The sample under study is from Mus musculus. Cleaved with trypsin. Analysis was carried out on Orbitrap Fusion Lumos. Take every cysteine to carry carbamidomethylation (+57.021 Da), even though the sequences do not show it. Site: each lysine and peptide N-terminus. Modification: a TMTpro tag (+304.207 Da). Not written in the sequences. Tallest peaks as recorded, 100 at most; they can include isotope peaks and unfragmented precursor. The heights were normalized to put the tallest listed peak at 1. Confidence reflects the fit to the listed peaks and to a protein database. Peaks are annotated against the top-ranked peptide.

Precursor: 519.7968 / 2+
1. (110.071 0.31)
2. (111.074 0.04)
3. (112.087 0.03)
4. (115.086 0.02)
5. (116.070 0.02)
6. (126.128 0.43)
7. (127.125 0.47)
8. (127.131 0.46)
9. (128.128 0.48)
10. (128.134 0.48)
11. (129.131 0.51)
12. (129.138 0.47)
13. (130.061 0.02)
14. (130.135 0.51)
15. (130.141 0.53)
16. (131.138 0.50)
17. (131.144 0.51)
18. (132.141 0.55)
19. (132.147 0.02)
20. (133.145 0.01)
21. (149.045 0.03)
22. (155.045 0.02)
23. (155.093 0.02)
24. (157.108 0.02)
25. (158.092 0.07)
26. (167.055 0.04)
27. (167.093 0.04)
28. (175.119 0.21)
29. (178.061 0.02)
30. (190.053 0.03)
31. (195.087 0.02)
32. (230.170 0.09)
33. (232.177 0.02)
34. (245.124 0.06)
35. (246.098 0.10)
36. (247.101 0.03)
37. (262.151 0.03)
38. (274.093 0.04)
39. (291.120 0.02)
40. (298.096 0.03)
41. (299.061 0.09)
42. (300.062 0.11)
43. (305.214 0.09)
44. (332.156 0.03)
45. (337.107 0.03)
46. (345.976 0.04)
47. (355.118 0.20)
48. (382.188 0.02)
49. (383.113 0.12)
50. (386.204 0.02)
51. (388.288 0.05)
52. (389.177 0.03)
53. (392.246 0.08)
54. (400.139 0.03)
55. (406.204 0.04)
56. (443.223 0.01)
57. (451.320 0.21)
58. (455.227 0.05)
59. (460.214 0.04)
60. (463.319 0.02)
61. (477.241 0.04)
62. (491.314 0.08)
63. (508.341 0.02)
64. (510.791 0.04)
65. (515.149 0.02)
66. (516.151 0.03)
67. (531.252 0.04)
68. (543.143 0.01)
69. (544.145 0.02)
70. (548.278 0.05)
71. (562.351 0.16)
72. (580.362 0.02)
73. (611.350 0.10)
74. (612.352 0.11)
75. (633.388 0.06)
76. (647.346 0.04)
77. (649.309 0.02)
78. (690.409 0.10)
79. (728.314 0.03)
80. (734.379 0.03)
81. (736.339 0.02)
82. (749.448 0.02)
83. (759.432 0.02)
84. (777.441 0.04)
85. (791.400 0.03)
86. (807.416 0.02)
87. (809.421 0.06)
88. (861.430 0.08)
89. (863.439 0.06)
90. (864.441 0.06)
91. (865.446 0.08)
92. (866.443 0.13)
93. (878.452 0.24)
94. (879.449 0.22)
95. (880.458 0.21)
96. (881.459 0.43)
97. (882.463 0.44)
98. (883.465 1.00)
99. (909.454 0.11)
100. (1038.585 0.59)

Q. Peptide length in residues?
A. Peptide length = 8 residues.

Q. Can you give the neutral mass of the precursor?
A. 1037.579 Da = 2 × (m/z − 1.00728).

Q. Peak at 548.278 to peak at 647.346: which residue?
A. The spacing of 99.068 matches valine (V), whose residue mass is 99.068.

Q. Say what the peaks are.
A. parent at 1038.585; tag reporter at 132.141; tag reporter at 130.141; tag reporter at 130.135; tag reporter at 129.131; tag reporter at 131.144; tag reporter at 131.138; tag reporter at 128.128; tag reporter at 128.134; tag reporter at 129.138; tag reporter at 127.125; tag reporter at 127.131; tag reporter at 126.128; y1 at 175.119; b3 at 562.351; b5 at 690.409; tag ion at 305.214; b2 at 491.314; b1 at 392.246; y1-NH3 at 158.092; y2-NH3 at 245.124; b4 at 633.388; y6 at 548.278; y6-NH3 at 531.252; y5 at 477.241; y7 at 647.346; b6 at 777.441; y5-NH3 at 460.214; parent-H2O++ at 510.791; y4 at 406.204; immonium R-NH3 at 112.087; y2 at 262.151; y4-NH3 at 389.177; y3-NH3 at 332.156; b6-H2O at 759.432; tag reporter at 132.147; y1-H2O at 157.108; a2 at 463.319; a6 at 749.448; tag reporter at 133.145

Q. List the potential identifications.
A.
- SVAAGSSR: 99%

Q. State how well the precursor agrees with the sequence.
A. The m/z should be 519.7968 in theory, so the error is 0.0 ppm.

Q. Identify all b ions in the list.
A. b1, b2, b3, b4, b5 and b6.